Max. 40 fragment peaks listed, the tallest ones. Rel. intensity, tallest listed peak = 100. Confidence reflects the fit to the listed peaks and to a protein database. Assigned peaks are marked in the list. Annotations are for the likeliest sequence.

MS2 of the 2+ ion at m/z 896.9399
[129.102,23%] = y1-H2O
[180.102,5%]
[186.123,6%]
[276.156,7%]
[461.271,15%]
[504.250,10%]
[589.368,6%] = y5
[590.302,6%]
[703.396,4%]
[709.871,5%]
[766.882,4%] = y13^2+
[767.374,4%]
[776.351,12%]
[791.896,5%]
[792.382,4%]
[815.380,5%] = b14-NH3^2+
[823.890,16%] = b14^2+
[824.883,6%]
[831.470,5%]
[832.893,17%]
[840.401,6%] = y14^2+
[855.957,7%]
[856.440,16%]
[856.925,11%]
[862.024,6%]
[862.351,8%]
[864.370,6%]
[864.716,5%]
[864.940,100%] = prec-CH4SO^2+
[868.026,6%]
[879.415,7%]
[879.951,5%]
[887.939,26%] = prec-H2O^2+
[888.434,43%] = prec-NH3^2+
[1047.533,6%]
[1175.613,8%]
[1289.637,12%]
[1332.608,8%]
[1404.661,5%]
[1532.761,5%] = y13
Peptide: IM(ox)DNQSEQLEGKEKK
Confidence in the match: strong
Precursor mass error: -1.1 ppm | Matched intensity: 50% | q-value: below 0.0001 | Measured neutral mass: 1791.865 Da

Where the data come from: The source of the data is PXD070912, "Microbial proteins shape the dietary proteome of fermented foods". Protein digestion was performed with trypsin. Tandem mass spectra were obtained on Orbitrap Exploris 480 by means of HCD fragmentation.